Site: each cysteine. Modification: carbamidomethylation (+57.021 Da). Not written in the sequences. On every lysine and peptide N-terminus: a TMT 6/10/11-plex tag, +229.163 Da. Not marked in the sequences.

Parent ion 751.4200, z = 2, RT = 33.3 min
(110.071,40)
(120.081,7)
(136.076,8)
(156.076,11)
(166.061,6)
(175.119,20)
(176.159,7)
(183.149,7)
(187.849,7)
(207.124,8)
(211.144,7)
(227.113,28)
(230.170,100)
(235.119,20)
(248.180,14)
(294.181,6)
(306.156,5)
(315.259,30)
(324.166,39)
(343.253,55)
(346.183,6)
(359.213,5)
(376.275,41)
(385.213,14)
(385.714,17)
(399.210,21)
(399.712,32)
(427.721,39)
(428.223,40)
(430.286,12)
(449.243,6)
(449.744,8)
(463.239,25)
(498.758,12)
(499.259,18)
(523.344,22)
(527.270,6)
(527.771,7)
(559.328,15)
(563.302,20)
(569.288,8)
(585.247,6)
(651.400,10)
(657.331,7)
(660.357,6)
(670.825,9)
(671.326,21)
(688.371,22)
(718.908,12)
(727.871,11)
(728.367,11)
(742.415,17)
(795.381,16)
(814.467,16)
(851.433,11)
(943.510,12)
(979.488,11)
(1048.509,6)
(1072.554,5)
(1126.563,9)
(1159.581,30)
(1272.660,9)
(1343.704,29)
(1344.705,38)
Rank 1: ISEEYQFK (firm)
Molecular formula: C64[13C]8H110N12[15N]2O20
Calculated mass: 1500.8230 Da
Mass error: +1.6 ppm
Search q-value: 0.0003
From protein: Chromosome partitioning protein ParB (DQK91_04125, A0A6P1ZJU7)
Protein positions: 264-271
Species: Oceanidesulfovibrio marinus
Neutral mass: 1500.825 Da
Order taken from the database: none
Ion assignments:
376.275: y1
523.344: y2
651.400: y3
814.467: y4
943.510: y5
1072.554: y6
1159.581: y7
343.253: b1
430.286: b2
559.328: b3
688.371: b4
851.433: b5
979.488: b6
1126.563: b7
527.771: y6-H2O 2+
315.259: a1
742.415: prec-H2O 2+
120.081: imm(F)
136.076: imm(Y)
230.170: cleaved tag

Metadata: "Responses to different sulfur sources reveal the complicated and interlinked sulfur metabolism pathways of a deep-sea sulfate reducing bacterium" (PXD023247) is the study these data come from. Organism of origin: Oceanidesulfovibrio marinus. Proteins were subjected to digestion with trypsin. MS2 spectra: HCD, acquired on Q Exactive Plus.